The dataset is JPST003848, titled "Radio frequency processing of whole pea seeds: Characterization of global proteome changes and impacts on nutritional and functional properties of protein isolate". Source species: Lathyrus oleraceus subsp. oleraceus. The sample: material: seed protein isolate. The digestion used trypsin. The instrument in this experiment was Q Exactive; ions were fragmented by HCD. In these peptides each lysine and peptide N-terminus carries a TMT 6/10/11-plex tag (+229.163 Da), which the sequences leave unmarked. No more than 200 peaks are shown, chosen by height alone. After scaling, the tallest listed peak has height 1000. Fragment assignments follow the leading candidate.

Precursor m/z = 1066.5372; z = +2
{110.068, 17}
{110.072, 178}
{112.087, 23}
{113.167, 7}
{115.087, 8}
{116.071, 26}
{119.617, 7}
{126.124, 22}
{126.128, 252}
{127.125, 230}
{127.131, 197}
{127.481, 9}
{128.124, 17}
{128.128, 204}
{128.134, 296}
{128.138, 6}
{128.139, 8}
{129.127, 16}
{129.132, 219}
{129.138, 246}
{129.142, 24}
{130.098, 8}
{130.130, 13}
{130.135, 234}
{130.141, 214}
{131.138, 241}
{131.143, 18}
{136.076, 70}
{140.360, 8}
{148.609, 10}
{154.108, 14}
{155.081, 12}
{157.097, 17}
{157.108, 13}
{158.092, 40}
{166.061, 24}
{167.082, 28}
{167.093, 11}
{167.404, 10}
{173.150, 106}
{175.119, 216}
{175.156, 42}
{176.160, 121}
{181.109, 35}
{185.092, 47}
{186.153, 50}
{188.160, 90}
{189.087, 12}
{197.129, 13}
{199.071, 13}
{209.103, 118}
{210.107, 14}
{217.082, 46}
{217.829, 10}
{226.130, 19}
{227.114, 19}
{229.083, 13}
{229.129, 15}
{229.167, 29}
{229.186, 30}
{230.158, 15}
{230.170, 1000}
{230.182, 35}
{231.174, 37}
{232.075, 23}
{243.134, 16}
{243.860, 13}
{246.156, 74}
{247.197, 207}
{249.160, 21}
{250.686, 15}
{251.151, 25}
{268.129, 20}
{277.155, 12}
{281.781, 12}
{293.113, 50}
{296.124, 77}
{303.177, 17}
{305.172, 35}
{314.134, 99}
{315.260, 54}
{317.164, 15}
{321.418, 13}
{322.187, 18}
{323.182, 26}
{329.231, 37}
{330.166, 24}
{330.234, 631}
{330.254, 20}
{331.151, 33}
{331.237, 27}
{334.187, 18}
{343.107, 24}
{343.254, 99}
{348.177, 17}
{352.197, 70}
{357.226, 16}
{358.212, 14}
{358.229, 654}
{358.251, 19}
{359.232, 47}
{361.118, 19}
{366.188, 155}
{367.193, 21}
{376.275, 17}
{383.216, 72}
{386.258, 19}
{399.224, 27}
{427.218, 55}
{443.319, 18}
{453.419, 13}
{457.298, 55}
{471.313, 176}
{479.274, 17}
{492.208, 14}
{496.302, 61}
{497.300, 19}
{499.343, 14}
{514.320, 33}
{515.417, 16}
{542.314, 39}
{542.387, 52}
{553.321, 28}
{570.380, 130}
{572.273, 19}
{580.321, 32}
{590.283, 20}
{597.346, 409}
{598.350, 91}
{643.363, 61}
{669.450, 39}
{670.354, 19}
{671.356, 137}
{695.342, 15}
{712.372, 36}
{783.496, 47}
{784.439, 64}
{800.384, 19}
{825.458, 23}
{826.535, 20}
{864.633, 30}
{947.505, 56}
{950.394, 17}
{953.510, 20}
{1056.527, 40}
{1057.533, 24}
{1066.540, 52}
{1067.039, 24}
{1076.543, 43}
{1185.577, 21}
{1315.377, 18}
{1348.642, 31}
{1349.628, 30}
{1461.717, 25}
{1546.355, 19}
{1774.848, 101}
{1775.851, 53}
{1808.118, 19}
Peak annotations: 175.119 is y1, 246.156 is y2, 383.216 is y3, 496.302 is y4, 597.346 is y5, 712.372 is y6, 825.458 is y7, 953.510 is y8, 1056.527 is y9, 1185.577 is y10, 1348.642 is y11, 1461.717 is y12, 1774.848 is y15, 358.229 is b1, 542.314 is b3, 671.356 is b4, 784.439 is b5, 947.505 is b6, 1076.543 is b7, 157.108 is y1-18, 158.092 is y1-17, 229.129 is y2-17, 366.188 is y3-17, 479.274 is y4-17, 580.321 is y5-17, 695.342 is y6-17, 330.234 is a1, 514.320 is a3, 643.363 is a4, 1066.540 is prec(2+), 157.097 is internal PS-28, 167.082 is internal PS-18, 181.109 is internal HA-28, 185.092 is internal PS, 189.087 is internal SE-28, 199.071 is internal SE-18, 209.103 is internal HA, 217.082 is internal SE, 232.075 is internal CQ, 243.134 is internal EL, 249.160 is internal LY-28, 251.151 is internal IH, 277.155 is internal LY, 293.113 is internal YE, 296.124 is internal PSE-18, 314.134 is internal PSE, 322.187 is internal IHA, 330.166 is internal SEL, 334.187 is internal TIH-18, 343.107 is internal ECQ-18, 352.197 is internal TIH, 361.118 is internal ECQ, 427.218 is internal PSEL, 590.283 is internal PSELY, 110.072 is H immonium, 112.087 is R-17 immonium, 136.076 is Y immonium, 230.170 is tag ion, 126.124 is reporter, 126.128 is reporter, 127.125 is reporter, 127.131 is reporter, 128.124 is reporter, 128.128 is reporter, 128.134 is reporter, 128.138 is reporter, 128.139 is reporter, 129.127 is reporter, 129.132 is reporter, 129.138 is reporter, 129.142 is reporter, 130.130 is reporter, 130.135 is reporter, 130.141 is reporter, 131.138 is reporter, 131.143 is reporter, 210.107 is internal HA M+1, 231.174 is tag ion M+1, 331.237 is a1 M+1, 359.232 is b1 M+1, 367.193 is y3-17 M+1, 497.300 is y4 M+1, 598.350 is y5 M+1, 1057.533 is y9 M+1, 1067.039 is prec(2+) M+1, 1775.851 is y15 M+1
Sequences that fit:
* QPSELYECQLDTIHAR	99%
Modifications: only the fixed ones; Molecular formula: C89[13C]4H147N24[15N]O30S; Theoretical neutral mass: 2131.0571 Da; Mass error: +1.3 ppm; Explained intensity: 78%; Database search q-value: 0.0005; Neutral mass: 2131.060 Da; Stretches of unproven order: P2-S3